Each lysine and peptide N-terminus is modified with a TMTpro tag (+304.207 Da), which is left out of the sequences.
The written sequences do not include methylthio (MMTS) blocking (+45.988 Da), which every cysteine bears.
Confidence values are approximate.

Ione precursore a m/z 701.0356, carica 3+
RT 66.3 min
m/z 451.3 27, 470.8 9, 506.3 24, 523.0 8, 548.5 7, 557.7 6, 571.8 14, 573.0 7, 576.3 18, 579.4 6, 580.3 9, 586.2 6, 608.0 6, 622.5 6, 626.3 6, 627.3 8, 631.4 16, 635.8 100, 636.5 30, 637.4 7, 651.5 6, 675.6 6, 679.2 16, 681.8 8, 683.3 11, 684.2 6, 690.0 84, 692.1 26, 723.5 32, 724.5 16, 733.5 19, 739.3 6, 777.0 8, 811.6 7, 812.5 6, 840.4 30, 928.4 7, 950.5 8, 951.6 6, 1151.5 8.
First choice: GCEVTPDVNISGQK, 0.99
PTMs: only the fixed ones | Molecular formula: C76[13C]14H151N19[15N]4O29S2 | Monoisotopic mass: 2100.0841 Da | Error: +0.4 ppm | Intensity explained: 49% | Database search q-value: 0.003 | Protein's organism: Homo sapiens | Neutral mass: 2100.085 Da | Residues the ladder does not order: G1-V4, P6-V8, N9-I10
Assigned peaks: 451.3 is y1; 576.3 is b8^2; 579.4 is y2; 631.4 is y9^2; 636.5 is y3; 637.4 is y3+i; 690.0 is b10^2; 723.5 is y4; 724.5 is y4+i; 733.5 is b11^2; 739.3 is b4; 840.4 is b5; 950.5 is y6; 951.6 is y6+i; 1151.5 is b8

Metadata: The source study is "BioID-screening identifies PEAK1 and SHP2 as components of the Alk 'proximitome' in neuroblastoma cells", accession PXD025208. Sample source (organism): Homo sapiens. Recorded for this sample: strain: neuroblastoma cell line expressing inducible ALK-BirA*; material: cells; extract: streptavidin pull-down of biotinylated proteins. The proteins were cleaved with trypsin. Precursors were fragmented using CID; instrument: Orbitrap Fusion Lumos. Fragment masses are of low resolution, good to about 0.5 m/z.